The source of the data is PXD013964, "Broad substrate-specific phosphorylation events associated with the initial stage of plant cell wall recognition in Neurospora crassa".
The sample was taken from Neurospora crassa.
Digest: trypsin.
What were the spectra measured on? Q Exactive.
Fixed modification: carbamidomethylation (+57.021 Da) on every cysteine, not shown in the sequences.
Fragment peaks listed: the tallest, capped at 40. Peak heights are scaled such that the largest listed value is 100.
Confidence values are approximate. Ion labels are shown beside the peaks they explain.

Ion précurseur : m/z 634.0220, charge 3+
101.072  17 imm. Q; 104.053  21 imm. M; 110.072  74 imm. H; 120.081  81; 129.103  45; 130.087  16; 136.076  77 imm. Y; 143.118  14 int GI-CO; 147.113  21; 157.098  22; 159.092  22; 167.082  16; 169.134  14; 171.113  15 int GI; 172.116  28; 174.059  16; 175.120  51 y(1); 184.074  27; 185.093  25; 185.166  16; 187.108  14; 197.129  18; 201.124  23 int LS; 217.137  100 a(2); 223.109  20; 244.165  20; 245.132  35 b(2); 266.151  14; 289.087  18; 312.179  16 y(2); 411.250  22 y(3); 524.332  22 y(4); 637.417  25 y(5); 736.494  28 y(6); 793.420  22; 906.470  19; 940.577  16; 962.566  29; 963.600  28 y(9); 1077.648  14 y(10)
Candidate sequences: {"MLLSYSQNGGIVLLVHR": "99%"}
Mods: none; Precursor mass error: +2.2 ppm; Intensity explained: 52%; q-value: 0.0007; Protein match: Pentafunctional AROM polypeptide (aro-1, Q8X071); Residues the ladder does not order: M1-L2, L3-Q7, G9-I11